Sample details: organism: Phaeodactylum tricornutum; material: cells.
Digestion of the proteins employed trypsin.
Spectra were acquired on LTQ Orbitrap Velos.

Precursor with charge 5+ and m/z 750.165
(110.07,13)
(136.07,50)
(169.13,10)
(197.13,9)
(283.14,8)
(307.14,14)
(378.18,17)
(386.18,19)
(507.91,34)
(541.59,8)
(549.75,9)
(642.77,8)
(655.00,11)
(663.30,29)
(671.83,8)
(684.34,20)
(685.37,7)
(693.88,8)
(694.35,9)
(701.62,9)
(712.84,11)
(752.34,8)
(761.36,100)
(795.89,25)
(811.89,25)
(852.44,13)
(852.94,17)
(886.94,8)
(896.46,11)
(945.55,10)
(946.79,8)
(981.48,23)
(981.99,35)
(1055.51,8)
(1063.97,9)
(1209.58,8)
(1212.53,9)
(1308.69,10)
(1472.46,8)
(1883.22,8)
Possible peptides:
  TFHAQVIIM[Oxidation]NHPGQISNGYTPVLDC[Carbamidomethyl]HTAHIAC[Carbamidomethyl]K: 0.80
  TFHAQVIIMNHP[Oxidation]GQISNGYTPVLDC[Carbamidomethyl]HTAHIAC[Carbamidomethyl]K: 0.05
Localization is not certain.
Observed mass: 3745.789 Da
Assigned peaks (best match): 110.07 imm(H) | 136.07 imm(Y) | 169.13 internal-PV-CO | 197.13 internal-PV | 307.14 y2 | 378.18 y3 | 386.18 b3 | 507.91 y13^3+ | 541.59 y14^3+ | 663.30 y11^2+ | 684.34 b6 | 694.35 b12-H2O^2+ | 712.84 y12^2+ | 761.36 y13^2+ | 795.89 b14^2+ | 811.89 y14^2+ | 852.44 b15^2+ | 852.94 b15^2+ M+1 | 886.94 b16-H2O^2+ | 981.48 b18^2+ | 981.99 b18^2+ M+1 | 1212.53 y10